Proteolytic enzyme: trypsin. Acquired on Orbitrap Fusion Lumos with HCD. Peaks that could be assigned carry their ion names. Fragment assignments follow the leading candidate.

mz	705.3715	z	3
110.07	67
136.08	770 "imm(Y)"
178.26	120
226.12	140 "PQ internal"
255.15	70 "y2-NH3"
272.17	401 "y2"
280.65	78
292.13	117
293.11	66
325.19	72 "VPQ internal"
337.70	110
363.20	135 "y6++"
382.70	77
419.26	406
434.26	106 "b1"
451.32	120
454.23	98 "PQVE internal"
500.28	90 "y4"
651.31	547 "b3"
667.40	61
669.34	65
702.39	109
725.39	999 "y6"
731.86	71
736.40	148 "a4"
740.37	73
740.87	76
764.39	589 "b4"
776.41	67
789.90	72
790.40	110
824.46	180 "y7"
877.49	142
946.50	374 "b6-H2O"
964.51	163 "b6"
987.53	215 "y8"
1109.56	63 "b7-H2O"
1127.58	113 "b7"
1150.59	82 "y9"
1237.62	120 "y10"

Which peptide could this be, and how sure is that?
(+304.21)-EC(+57.02)GLLSYYVPQVEPR, very strong, 99%

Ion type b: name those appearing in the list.
b1, b3, b4, b6 and b7.

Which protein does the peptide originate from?
Small ribosomal subunit protein mS40 (Mrps18b, Q99N84), residues 157 to 171.

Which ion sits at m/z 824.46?
The ion at m/z 824.46 is y7, corresponding to the last 7 residues (VPQVEPR), charge 1+.

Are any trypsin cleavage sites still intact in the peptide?
There are none.